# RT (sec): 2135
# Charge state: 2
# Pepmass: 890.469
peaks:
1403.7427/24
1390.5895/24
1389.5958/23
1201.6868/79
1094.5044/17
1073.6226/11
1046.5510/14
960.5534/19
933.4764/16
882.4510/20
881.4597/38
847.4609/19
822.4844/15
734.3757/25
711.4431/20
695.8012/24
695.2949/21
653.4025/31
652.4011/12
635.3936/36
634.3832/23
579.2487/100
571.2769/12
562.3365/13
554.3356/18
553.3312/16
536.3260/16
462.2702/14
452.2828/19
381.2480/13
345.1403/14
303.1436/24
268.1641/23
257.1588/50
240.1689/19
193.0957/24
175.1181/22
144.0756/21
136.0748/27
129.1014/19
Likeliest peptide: [+57.0215]-YRSDGALLLGASSLSGR (outside chance)
Precursor neutral mass: 1778.923 Da
Fragment ions: 136.07 is imm(Y), 175.12 is y1, 193.10 is a1, 579.25 is b4, 734.38 is y8, 847.46 is y9, 881.46 is prec-H2O++, 933.48 is b8, 960.55 is y10, 1046.55 is b9, 1073.62 is y11, 1201.69 is y13, 1403.74 is y15

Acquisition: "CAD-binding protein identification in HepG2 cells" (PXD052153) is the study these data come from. In terms of species, the sample is from Homo sapiens. Conditions of this sample: strain: HepG2; material: cell lysate; genotype: stable expression of FLAG-tagged CAD; treatment: pull-down with bait FLAG-CAD; extract: anti-FLAG M2 affinity purification, on-bead tryptic digest. Proteins were digested with trypsin. The fragmentation method was HCD, and the measurements were made on Q Exactive.